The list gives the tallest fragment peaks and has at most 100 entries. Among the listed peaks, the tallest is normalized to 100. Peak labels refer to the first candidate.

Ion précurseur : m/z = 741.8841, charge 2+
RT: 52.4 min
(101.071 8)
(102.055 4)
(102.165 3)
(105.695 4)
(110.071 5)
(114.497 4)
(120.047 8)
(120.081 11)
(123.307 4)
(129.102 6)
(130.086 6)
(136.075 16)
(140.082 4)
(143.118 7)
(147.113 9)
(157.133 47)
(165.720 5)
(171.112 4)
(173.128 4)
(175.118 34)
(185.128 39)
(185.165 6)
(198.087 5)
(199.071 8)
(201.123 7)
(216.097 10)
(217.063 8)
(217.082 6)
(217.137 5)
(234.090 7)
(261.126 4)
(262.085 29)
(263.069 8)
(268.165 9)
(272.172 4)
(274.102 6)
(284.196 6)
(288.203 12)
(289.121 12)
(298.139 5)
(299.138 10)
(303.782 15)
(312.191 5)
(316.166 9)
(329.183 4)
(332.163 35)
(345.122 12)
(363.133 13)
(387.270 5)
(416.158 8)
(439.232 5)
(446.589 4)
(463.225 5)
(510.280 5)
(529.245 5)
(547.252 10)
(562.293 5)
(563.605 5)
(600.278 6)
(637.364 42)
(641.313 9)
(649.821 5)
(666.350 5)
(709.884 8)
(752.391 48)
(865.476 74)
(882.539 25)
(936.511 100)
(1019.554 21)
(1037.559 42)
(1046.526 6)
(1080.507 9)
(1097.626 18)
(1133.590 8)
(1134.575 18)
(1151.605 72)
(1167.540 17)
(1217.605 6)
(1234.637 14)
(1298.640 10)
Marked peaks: 136.075 Imm-Y | 157.133 a2 | 175.118 y1 | 185.128 b2 | 198.087 internal NT-H2O | 216.097 internal NT | 234.090 internal M(+15.99)N-CO | 261.126 internal IM(+15.99) | 262.085 internal M(+15.99)N | 268.165 b3-CH4SO | 288.203 y2 | 332.163 b3 | 345.122 internal M(+15.99)NT-H2O | 363.133 internal M(+15.99)NT | 387.270 y3 | 510.280 y9-H2O++ | 529.245 b5-H2O | 547.252 b5 | 600.278 b6-H2O | 637.364 y5 | 641.313 y11-NH3++ | 649.821 y11++ | 709.884 parent-CH4SO++ | 752.391 y6 | 865.476 y7 | 936.511 y8 | 1019.554 y9-H2O | 1037.559 y9 | 1133.590 y10-H2O | 1134.575 y10-NH3 | 1151.605 y10 | 1234.637 y11-CH4SO | 1298.640 y11
Best match: AIM(+15.99)NTALDSYVIR
Assignment confidence: 99%
PTMs: oxidation on M3 | Elemental formula: C64H107N17O21S | Mass error: -0.8 ppm | Bonds covered: 10 of 12 | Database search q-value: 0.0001 | Observed mass: 1481.754 Da

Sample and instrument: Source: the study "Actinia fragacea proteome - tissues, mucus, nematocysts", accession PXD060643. The sample was taken from Actinia fragacea. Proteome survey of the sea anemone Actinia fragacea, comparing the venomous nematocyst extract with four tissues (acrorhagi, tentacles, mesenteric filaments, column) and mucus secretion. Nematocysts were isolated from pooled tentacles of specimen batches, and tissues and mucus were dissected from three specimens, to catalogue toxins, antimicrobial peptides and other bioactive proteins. Experimental condition: material: nematocysts; extract: SDT buffer protein extract, trypsin digest. The protein sample was treated with trypsin for digestion. The mass spectrometer used for acquisition was Q Exactive HF.